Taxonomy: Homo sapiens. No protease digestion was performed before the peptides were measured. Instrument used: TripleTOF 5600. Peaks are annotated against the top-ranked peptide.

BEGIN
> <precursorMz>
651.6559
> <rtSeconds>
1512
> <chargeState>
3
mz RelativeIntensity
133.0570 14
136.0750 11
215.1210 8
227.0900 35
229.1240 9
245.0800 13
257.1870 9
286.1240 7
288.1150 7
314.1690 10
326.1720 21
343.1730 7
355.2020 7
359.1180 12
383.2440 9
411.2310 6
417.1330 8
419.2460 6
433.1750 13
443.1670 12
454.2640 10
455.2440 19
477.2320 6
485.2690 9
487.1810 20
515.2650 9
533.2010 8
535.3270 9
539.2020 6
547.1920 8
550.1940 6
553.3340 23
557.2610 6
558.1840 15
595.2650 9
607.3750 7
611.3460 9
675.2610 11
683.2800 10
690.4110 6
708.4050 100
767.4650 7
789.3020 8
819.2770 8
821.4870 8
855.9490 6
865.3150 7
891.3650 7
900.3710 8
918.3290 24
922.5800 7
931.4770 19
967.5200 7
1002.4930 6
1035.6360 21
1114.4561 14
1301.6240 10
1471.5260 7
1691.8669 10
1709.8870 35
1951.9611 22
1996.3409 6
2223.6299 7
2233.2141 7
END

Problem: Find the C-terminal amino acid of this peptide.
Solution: Histidine, i.e. H.

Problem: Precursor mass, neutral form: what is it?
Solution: The m/z less the proton mass (1.00728), all multiplied by 3, is 1951.946 Da.

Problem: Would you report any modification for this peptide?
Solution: None.

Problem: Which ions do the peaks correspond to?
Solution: 383.2440 y3 +KVH, 611.3460 y5 +EV, 708.4050 y6 +P, 821.4870 y7 +I, 1035.6360 y9 +LT, 1709.8870 y15, 359.1180 b3 +DQD, 819.2770 b7, 918.3290 b8 +V, 690.4110 y6-H2O, 1691.8669 y15-H2O, 558.1840 b5-NH3, 1114.4561 b10-H2O, 326.1720 PEV internal, 454.2640 PEVK internal, 553.3340 PEVKV internal

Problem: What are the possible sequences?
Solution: {"DQDSEDEVLTIPEVKVH": "99%"}